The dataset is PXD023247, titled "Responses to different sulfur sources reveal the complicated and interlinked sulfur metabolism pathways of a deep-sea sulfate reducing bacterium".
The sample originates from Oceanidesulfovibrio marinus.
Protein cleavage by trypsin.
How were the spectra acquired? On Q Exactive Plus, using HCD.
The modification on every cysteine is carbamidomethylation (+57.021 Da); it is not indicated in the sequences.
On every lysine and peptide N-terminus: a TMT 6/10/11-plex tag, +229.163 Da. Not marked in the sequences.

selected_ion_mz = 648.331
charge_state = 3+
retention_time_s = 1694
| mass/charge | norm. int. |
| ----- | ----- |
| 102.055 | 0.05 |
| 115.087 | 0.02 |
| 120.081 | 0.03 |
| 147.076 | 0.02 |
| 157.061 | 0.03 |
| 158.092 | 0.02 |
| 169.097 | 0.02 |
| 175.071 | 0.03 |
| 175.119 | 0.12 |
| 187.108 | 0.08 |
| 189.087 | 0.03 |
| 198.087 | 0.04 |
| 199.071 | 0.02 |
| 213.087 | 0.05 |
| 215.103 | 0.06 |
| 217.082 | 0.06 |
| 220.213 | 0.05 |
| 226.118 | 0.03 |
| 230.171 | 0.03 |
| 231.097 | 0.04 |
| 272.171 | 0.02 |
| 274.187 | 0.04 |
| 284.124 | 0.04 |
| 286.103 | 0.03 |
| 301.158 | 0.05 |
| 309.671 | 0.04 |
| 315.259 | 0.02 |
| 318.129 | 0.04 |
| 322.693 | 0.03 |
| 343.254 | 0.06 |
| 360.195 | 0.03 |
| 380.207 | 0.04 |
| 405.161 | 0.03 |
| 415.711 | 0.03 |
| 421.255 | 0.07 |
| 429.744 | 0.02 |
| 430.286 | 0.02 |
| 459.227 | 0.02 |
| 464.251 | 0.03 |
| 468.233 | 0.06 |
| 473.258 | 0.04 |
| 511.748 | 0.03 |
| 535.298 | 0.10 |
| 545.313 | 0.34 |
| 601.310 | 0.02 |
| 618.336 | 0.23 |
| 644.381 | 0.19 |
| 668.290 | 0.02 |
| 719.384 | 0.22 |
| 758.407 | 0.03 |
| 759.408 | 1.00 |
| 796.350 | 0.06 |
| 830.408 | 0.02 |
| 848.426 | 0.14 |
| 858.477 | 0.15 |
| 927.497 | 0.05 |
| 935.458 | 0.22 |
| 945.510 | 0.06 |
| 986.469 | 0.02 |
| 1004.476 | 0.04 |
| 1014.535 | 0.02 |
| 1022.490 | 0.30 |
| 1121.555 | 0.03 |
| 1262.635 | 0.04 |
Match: ISDVDVSQEMTSFVR picked at isotope +1 (very likely, 90%)
PTMs: only the fixed ones
Chemical formula: C80[13C]4H137N20[15N]O29S
Monoisotopic mass: 1940.9716 Da
Explained intensity: 50%
Bond coverage: 10 of 14
Residues whose order the peaks leave open: Q8-S12
Interpreted peaks: 102.055 [E immonium] | 120.081 [F immonium] | 158.092 [y1-NH3] | 169.097 [int VS-H2O] | 175.119 [y1] | 187.108 [int VS] | 189.087 [int TS] | 215.103 [int DV] | 230.171 [cleaved tag] | 274.187 [y2] | 315.259 [a1] | 343.254 [b1] | 421.255 [y3] | 430.286 [b2] | 545.313 [b3] | 644.381 [b4] | 759.408 [b5] | 858.477 [b6] | 927.497 [b7-H2O] | 945.510 [b7]